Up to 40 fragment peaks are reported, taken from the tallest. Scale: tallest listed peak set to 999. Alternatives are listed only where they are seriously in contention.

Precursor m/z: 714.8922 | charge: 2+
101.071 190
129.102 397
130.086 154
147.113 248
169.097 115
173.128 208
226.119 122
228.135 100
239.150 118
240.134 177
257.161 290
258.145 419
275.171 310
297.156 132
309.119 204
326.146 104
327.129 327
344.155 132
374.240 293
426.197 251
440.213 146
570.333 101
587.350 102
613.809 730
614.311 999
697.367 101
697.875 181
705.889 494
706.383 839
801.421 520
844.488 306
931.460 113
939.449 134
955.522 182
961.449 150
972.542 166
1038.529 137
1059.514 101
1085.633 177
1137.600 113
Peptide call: QSQLQKENVVQK
Confidence: very high, 99%
Mods: none; Chemical formula: C60H105N19O21; Calculated monoisotopic mass: 1427.7732 Da; Precursor error: -2.4 ppm; Backbone bonds with an ion: 7 of 11; Neutral mass: 1427.770 Da
Ions assigned: 101.071 -> a1 | 129.102 -> y1-H2O | 130.086 -> y1-NH3 | 147.113 -> y1 | 228.135 -> int(VQ) | 257.161 -> y2-H2O | 258.145 -> y2-NH3 | 275.171 -> y2 | 326.146 -> b3-H2O | 327.129 -> b3-NH3 | 344.155 -> b3 | 374.240 -> y3 | 440.213 -> b4-NH3 | 587.350 -> y5 | 705.889 -> parent-H2O++ | 706.383 -> parent-NH3++ | 844.488 -> y7 | 939.449 -> b8-NH3 | 955.522 -> y8-NH3 | 972.542 -> y8 | 1038.529 -> b9-NH3 | 1085.633 -> y9 | 1137.600 -> b10-NH3

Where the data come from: The origin of the sample is Homo sapiens. Sample conditions: material: cell line; strain: PEO1. Digestion of the proteins employed trypsin. The data were collected using HCD fragmentation.